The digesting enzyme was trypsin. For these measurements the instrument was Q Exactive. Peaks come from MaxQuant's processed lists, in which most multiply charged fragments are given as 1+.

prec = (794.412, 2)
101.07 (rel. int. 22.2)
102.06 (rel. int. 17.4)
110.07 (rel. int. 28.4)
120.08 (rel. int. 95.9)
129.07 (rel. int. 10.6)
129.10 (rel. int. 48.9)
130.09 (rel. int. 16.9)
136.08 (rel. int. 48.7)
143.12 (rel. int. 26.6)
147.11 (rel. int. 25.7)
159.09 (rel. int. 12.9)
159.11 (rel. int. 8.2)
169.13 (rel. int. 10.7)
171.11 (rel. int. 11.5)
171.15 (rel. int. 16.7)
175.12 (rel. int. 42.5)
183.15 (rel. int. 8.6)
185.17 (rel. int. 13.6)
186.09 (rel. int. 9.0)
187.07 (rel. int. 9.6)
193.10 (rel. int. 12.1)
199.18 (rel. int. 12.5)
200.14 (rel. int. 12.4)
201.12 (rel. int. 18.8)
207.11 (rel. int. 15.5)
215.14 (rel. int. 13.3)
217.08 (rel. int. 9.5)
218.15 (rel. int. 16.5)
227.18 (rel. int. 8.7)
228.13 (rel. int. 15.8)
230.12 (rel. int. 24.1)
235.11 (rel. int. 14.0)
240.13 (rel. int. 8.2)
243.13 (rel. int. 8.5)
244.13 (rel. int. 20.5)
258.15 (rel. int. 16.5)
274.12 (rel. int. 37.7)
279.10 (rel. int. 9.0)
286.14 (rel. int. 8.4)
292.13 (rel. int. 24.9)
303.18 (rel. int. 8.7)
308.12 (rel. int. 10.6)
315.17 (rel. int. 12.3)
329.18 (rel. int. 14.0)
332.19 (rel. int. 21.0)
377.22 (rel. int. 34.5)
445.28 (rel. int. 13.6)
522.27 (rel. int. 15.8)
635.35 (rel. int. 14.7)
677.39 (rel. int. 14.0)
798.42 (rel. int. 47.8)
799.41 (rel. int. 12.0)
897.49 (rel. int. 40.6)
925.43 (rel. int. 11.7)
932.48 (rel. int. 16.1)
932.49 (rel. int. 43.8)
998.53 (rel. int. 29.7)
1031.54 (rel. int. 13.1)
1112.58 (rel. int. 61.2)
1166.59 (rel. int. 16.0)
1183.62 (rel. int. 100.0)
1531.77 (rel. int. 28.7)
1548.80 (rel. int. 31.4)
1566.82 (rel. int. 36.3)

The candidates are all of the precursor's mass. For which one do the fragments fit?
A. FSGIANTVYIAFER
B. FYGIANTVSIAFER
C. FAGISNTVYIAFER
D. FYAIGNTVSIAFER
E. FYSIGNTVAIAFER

FSGIANTVYIAFER, labeled A.

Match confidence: near certain, 99%
Fragment annotation:
102.06 → immonium E
120.08 → immonium F
136.08 → immonium Y
143.12 → internal GI-CO
171.11 → internal GI
175.12 → y1
186.09 → internal AN
201.12 → internal TV
207.11 → a2
235.11 → b2
240.13 → internal SGI-H2O
258.15 → internal SGI
274.12 → b3-H2O
292.13 → b3
315.17 → internal NTV
329.18 → internal SGIA
522.27 → y4
635.35 → y5
798.42 → y6
897.49 → y7
998.53 → y8
1112.58 → y9
1166.59 → y10-NH3
1183.62 → y10